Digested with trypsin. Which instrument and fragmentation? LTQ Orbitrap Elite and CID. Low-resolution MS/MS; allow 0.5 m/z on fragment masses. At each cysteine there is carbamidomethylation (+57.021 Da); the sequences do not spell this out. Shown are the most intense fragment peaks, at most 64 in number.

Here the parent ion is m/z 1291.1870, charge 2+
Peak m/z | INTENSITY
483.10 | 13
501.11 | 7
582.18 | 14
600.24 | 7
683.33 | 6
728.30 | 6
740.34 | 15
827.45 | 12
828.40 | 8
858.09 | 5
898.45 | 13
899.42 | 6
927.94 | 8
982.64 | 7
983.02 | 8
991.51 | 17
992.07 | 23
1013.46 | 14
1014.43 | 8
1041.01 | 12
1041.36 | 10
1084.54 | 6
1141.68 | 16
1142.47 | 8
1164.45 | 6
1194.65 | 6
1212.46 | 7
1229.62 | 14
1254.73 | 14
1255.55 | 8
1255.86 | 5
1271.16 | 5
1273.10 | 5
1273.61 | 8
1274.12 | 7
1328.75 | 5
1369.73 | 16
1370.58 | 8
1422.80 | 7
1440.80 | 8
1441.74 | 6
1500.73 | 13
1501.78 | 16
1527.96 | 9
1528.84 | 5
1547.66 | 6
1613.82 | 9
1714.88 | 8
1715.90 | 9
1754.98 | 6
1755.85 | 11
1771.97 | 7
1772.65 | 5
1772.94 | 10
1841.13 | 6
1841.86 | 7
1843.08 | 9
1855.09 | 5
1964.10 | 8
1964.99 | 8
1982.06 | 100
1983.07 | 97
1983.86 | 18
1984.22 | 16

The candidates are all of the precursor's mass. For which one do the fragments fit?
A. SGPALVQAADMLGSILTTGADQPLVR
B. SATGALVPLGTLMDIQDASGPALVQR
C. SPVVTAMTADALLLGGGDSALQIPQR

Candidate B: SATGALVPLGTLMDIQDASGPALVQR. Matched b and y ions per candidate: 3 for A, 22 for B and 7 for C.

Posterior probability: 0.99
Assigned peaks: 483.10 b6-H2O, 501.11 b6, 582.18 b7-H2O, 600.24 b7, 683.33 y6, 740.34 y7, 827.45 y8, 828.40 y8 isotope, 858.09 y16++, 898.45 y9, 899.42 y9 isotope, 982.64 y19-H2O++, 991.51 y19++, 1013.46 y10, 1014.43 y10 isotope, 1041.01 y20++, 1141.68 y11, 1194.65 b13-H2O, 1254.73 y12, 1255.55 y12 isotope, 1369.73 y13, 1370.58 y13 isotope, 1422.80 b15-H2O, 1440.80 b15, 1441.74 b15 isotope, 1500.73 y14, 1613.82 y15, 1714.88 y16, 1715.90 y16 isotope, 1754.98 b18, 1771.97 y17, 1841.86 b19, 1964.10 y19-H2O, 1982.06 y19, 1983.07 y19 isotope